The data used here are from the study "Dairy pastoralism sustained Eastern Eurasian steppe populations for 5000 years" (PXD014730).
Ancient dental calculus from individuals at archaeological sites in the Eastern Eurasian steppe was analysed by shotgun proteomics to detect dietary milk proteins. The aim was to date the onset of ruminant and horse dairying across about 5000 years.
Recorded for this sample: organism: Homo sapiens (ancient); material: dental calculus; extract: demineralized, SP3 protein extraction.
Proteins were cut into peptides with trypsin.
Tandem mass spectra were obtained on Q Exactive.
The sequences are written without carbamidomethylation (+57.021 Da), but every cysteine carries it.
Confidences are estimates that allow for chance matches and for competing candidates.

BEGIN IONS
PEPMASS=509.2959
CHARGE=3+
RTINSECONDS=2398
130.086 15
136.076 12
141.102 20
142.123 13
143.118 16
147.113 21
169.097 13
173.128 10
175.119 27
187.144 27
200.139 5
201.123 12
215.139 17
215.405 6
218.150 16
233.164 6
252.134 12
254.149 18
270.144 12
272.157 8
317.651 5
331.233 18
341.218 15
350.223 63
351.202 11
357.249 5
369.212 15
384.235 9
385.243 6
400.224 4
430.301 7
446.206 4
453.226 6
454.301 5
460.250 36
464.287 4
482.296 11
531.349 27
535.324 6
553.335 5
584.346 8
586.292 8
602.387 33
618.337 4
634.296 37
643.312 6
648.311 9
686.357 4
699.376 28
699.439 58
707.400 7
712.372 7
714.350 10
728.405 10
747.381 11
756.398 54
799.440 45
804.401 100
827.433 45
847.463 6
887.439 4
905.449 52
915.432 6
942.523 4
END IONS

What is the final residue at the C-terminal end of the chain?
Residue: lysine (K).

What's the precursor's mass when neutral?
Multiplying (m/z − 1.00728) by 3 gives a neutral mass of 1524.866 Da.

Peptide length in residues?
Residue count: 15.

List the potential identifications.
INRVTDGAPATVLAK (almost certain)

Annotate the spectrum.
130.086: y1-NH3; 147.113: y1; 200.139: a2; 201.123: y2-NH3; 218.150: y2; 252.134: int. PAT-H2O; 254.149: int. ATV-H2O; 270.144: int. PAT; 272.157: int. ATV; 331.233: y3; 341.218: y7-H2O++; 350.223: y7++; 369.212: int. PATV; 384.235: b3; 385.243: int. ATVL; 430.301: y4; 482.296: int. PATVL; 531.349: y5; 553.335: int. PATVLA; 584.346: b5; 602.387: y6; 699.376: b6; 699.439: y7; 728.405: a7; 756.398: b7; 799.440: a8; 827.433: b8; 942.523: y10

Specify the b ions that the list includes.
b3, b5, b6, b7 and b8.

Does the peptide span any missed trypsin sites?
1, C-terminal to R3.

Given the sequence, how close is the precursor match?
m/z (calc) = 509.2947; error = +2.3 ppm.